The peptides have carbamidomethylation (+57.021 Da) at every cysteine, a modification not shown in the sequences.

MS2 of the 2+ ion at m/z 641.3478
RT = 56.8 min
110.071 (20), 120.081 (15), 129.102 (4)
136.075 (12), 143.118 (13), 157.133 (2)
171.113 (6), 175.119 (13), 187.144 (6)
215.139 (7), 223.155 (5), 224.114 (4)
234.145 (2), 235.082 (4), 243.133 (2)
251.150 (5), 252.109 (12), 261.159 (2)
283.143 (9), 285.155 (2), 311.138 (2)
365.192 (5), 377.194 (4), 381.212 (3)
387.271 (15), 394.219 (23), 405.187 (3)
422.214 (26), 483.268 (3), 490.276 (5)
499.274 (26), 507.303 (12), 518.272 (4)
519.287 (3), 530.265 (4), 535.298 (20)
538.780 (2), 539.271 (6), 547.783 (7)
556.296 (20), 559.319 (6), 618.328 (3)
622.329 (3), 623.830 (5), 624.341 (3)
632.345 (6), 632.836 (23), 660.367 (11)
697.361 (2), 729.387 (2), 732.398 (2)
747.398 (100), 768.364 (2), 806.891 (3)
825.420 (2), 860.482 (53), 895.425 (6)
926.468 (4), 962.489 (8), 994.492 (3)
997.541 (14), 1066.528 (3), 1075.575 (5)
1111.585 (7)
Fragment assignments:
* 175.12 = y1
* 387.27 = y3
* 559.32 = y5
* 660.37 = y6
* 747.40 = y7
* 860.48 = y8
* 997.54 = y9
* 499.27 = y9²⁺
* 1111.59 = y10
* 556.30 = y10²⁺
* 171.11 = b2
* 285.16 = b3
* 422.21 = b4
* 535.30 = b5
* 622.33 = b6
* 895.43 = b9
* 994.49 = b10
* 729.39 = y7-H2O
* 547.78 = y10-NH3²⁺
* 405.19 = b4-NH3
* 518.27 = b5-NH3
* 143.12 = a2
* 394.22 = a4
* 507.30 = a5
* 632.35 = precursor-H2O²⁺
* 632.84 = precursor-NH3²⁺
* 223.16 = internal HI-CO
* 224.11 = internal NH-CO
* 251.15 = internal HI
* 252.11 = internal NH
* 365.19 = internal INH
* 110.07 = H immonium
Hits:
1. GINHISTGDVLR (0.99)
Molecular formula: C54H92N18O18
Theoretical neutral mass: 1280.6837 Da
Precursor mass error: -2.1 ppm
Matched intensity: 77%
Cleavages seen: 9 of 11
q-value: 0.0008
Termini: one end was not made by the enzyme

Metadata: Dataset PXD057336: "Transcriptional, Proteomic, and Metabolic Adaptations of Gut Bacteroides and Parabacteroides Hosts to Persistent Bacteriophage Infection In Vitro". Proteolytic enzyme: trypsin. Acquisition: HCD on Orbitrap Exploris 480.